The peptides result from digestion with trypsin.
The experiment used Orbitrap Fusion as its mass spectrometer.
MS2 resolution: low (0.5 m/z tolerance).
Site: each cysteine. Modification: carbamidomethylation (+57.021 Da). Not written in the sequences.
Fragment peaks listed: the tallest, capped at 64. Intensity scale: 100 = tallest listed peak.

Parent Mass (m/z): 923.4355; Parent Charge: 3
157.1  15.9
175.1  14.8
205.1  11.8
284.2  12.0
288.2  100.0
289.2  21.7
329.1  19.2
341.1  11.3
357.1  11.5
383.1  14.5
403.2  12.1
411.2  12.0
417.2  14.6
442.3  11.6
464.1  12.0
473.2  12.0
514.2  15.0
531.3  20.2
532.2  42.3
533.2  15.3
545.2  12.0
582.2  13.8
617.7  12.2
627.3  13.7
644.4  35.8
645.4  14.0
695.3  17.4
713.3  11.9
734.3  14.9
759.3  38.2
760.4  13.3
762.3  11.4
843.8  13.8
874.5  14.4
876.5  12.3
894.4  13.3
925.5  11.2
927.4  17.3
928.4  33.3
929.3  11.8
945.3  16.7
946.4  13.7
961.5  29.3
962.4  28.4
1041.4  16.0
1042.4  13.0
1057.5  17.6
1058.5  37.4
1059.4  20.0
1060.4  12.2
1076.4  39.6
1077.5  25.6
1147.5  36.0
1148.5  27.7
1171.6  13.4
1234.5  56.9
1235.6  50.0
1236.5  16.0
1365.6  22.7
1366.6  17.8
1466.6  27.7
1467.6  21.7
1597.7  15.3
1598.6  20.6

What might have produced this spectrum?
IGMDQNANTIIMTMSADSDDIKDLR
Conf.: 99%

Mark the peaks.
175.1 y1; 288.2 y2; 403.2 y3; 531.3 y4; 644.4 y5; 759.3 y6; 874.5 y7; 961.5 y8; 1076.4 y9; 1147.5 y10; 1234.5 y11; 617.7 y11^2; 1365.6 y12; 1466.6 y13; 734.3 y13^2; 1597.7 y14; 417.2 b4; 545.2 b5; 945.3 b9; 1058.5 b10; 1171.6 b11; 157.1 y1-18; 514.2 y4-17; 284.2 b3-18; 713.3 b7-17; 927.4 b9-18; 928.4 b9-17; 1041.4 b10-17; 645.4 y5 M+1; 760.4 y6 M+1; 929.3 b9-17 M+1; 1042.4 b10-17 M+1; 1077.5 y9 M+1; 1148.5 y10 M+1; 1235.6 y11 M+1; 1366.6 y12 M+1; 1467.6 y13 M+1